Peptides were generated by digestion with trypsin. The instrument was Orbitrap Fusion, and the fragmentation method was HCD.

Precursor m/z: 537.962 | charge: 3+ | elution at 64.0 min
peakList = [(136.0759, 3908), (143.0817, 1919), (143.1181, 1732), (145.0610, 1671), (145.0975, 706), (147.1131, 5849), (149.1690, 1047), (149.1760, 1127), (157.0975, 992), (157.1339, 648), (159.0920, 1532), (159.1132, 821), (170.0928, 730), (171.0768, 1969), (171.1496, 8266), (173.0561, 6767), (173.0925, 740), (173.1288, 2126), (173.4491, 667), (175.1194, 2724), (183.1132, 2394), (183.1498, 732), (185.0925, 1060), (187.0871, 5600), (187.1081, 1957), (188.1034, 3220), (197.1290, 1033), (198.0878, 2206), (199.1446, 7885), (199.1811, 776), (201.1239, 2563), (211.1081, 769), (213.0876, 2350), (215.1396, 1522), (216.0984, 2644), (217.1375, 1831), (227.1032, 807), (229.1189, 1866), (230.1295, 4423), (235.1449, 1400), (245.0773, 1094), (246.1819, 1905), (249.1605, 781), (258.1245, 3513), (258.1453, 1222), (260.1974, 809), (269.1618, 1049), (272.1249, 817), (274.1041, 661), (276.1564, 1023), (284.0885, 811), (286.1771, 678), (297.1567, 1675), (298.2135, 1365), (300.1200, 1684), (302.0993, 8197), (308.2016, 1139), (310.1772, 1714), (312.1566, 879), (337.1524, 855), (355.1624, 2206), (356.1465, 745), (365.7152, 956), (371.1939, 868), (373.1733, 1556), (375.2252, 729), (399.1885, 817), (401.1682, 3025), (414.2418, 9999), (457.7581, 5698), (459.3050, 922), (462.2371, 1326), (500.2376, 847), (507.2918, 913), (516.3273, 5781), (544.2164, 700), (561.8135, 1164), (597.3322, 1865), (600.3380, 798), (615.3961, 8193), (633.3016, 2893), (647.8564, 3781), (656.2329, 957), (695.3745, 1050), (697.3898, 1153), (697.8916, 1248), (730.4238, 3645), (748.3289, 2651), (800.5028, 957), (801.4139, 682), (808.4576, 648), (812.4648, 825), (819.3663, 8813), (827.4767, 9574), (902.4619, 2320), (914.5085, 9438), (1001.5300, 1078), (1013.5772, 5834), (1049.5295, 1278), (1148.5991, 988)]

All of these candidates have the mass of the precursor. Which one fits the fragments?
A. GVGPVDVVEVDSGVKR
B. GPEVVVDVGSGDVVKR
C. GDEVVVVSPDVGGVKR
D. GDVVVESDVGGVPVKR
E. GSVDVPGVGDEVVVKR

Option C.

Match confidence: very strong
Fragment annotation:
  145.0610 a2
  173.0561 b2
  175.1194 y1
  272.1249 int DVG
  274.1041 a3
  284.0885 b3-H2O
  286.1771 int VVS
  298.2135 int VVV
  300.1200 int SPD
  302.0993 b3
  308.2016 y6 2+
  312.1566 int PDV
  365.7152 y7 2+
  373.1733 a4
  399.1885 int VSPD
  401.1682 b4
  414.2418 y8 2+
  457.7581 y9 2+
  459.3050 y4
  500.2376 b5
  507.2918 y10 2+
  516.3273 y5
  615.3961 y6
  730.4238 y7
  827.4767 y8
  914.5085 y9
  1013.5772 y10